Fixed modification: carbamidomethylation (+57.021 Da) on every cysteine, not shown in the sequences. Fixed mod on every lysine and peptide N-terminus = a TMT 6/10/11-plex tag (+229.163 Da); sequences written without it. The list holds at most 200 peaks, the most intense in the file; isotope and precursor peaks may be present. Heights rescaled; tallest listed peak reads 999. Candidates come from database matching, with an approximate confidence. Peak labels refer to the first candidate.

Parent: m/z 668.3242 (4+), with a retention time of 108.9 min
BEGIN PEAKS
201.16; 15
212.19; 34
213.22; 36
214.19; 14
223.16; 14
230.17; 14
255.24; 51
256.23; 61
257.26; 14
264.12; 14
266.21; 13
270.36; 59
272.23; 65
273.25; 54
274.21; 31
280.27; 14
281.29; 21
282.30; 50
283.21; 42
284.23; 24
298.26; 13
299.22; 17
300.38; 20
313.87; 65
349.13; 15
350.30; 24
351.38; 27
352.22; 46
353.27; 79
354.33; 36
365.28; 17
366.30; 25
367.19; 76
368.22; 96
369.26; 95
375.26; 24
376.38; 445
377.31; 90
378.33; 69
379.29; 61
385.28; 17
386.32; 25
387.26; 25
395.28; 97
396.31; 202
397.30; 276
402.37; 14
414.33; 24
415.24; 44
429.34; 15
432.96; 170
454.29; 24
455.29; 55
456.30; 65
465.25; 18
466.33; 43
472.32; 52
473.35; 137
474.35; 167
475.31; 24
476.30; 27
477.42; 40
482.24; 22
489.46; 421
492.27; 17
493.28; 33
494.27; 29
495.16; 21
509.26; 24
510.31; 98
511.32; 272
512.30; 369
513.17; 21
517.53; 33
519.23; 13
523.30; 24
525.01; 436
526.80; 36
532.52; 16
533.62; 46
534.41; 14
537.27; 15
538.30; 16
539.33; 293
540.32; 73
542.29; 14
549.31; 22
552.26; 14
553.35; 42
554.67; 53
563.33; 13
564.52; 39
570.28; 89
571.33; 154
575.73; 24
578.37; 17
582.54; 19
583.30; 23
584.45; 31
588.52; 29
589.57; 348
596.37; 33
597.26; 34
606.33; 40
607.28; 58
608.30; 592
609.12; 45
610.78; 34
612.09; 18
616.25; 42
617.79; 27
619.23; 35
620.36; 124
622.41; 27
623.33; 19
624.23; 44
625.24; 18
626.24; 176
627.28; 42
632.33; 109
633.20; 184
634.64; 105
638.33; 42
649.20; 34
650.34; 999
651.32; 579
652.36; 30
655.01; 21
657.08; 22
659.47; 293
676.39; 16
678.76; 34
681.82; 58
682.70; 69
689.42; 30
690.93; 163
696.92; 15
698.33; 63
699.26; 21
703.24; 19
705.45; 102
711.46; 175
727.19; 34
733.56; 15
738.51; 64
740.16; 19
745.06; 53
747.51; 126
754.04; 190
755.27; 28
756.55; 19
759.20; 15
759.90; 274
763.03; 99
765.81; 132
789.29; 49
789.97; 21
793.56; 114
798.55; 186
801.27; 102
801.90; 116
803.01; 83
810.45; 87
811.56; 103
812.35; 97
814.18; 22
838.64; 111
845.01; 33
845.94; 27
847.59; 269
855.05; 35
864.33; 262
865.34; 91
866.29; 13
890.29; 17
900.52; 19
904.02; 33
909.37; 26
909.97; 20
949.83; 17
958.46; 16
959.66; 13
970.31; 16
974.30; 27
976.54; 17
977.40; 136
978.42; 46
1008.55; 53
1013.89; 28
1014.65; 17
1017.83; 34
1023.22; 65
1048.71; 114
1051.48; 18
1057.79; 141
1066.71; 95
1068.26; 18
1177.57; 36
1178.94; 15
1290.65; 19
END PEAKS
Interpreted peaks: 376.38 [y1 +K]; 539.33 [y2 +Y]; 626.24 [y3 +S]; 690.93 [y9^2]; 747.51 [y10^2 +L]; 847.59 [y12^2 +AE]; 549.31 [b3 +TAF]; 864.33 [b6 +DEA]; 977.40 [b7 +I]; 489.46 [b7^2]; 1048.71 [b8 +A]; 525.01 [b8^2]; 1177.57 [b9 +E]; 589.57 [b9^2]; 754.04 [b12^2 +LDT]; 810.45 [b13^2 +L]; 608.30 [y3-H2O]; 763.03 [y11-H3PO4^2]; 798.55 [y12-H3PO4^2]; 1066.71 [b17^2 or y7-H3PO4]; 377.31 [y1 M+1]; 540.32 [y2 M+1]; 609.12 [y3-H2O M+1]; 627.28 [y3 M+1]; 865.34 [b6 M+1]; 978.42 [b7 M+1]
Leading candidate: TAFDEAIAELDTLS[Phospho]EESYK
Conf.: fairly confident
Alternatives: TAFDEAIAELDTLSEES[Phospho]YK - doubtful
Calculated monoisotopic mass: 2669.2767 Da
Mass error: -3.4 ppm
Intensity explained: 32%
Cleavages seen: 11 of 18
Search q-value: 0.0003
Source protein: 14-3-3 protein zeta/delta (YWHAZ, P63104)
Position in protein: 194-212
Taxon: Homo sapiens
Observed mass: 2669.268 Da
Order not shown by the fragments: T1-F3, D4-A6, D11-T12, S14-E16

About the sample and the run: organism=Homo sapiens. Sample details: strain: HEK293T; material: cells; extract: phosphopeptide enrichment (Fe-NTA); fraction: 5. Proteins were digested with trypsin. The instrument in this experiment was Orbitrap Fusion Lumos; ions were fragmented by CID. Fragment m/z values are accurate only to about 0.5.